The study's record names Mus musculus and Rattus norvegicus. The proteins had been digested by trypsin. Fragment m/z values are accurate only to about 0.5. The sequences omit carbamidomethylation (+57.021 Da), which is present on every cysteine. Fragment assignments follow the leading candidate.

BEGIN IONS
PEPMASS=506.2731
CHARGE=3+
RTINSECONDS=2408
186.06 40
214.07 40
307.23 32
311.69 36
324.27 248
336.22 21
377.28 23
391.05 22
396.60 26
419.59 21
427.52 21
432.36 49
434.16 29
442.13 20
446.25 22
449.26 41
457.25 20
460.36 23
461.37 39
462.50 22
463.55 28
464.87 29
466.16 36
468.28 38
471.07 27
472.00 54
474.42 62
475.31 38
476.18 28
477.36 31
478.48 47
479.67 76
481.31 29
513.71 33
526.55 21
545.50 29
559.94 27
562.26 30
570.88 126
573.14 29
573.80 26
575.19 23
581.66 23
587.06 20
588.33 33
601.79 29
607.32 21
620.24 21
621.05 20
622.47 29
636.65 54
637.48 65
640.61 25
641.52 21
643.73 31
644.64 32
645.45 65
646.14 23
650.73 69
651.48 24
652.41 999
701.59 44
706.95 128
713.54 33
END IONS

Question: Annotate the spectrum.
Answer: 652.41 [y11²⁺], 570.88 [y10²⁺], 214.07 [b2], 622.47 [y5], 377.28 [b3]

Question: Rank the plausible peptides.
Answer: NVYNYAGLPPRPR
Certainty: almost certain

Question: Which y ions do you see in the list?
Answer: y5, y10 and y11.

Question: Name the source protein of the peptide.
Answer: Rho GTPase-activating protein 32 (Arhgap32, Q811P8, Mus musculus), residues 1703 to 1715.